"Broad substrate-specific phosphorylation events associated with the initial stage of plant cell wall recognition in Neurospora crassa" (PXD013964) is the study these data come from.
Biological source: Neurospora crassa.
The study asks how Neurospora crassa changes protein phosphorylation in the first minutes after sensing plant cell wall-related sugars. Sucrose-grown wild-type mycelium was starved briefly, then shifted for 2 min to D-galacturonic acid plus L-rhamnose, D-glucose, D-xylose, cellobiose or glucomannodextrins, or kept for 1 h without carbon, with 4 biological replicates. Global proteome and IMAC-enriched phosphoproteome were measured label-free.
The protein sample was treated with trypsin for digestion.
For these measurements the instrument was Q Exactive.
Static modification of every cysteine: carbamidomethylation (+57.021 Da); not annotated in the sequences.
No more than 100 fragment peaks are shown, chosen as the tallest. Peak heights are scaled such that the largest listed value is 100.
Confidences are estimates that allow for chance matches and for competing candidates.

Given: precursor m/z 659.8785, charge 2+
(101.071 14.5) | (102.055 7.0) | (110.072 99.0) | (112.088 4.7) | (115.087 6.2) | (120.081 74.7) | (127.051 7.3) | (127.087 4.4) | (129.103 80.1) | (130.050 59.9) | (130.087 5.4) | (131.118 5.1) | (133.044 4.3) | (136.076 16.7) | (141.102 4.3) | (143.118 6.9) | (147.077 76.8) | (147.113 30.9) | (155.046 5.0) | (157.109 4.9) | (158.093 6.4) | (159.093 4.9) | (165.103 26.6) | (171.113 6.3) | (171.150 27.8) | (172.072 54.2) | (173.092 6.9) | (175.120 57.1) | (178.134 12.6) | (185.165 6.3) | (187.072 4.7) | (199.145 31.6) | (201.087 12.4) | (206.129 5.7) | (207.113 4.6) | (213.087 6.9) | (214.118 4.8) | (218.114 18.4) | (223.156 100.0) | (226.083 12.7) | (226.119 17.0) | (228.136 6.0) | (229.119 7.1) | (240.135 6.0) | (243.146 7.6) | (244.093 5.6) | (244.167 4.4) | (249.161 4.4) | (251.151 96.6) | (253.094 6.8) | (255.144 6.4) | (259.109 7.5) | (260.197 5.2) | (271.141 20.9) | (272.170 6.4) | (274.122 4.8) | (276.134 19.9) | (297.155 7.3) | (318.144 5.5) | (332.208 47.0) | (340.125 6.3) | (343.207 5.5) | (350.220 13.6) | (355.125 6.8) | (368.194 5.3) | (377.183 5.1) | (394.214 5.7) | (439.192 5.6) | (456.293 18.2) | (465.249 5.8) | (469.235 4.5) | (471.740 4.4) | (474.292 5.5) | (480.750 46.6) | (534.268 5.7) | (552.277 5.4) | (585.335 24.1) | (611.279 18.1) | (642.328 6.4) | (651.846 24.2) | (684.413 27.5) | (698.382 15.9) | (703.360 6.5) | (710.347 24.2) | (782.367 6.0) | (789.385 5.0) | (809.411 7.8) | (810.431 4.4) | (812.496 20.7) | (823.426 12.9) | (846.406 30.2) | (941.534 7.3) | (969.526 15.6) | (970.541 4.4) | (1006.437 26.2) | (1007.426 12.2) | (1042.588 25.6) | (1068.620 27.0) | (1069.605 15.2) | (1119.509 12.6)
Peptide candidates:
1) HLVATVSHDVLK [very strong]
PTMs: none | Monoisotopic mass: 1317.7405 Da | Explained intensity: 33% | Backbone bonds with an ion: 7 of 11 | Protein: Uncharacterized protein (NCU00265, Q7RZU8) | Location: 235-246 | Order taken from the database: H1-L2, A4-V6, S7-H8
Peak labels: 110.072 = imm. H; 129.103 = y(1)-H2O; 130.087 = y(1)-NH3; 147.113 = y(1); 223.156 = a(2); 251.151 = b(2); 260.197 = y(2); 332.208 = b(3)-H2O; 340.125 = SHD internal; 350.220 = b(3); 439.192 = VSHD internal; 465.249 = HDVL internal; 471.740 = b(9)-H2O++; 474.292 = y(4); 480.750 = b(9)++; 698.382 = y(6); 969.526 = y(9)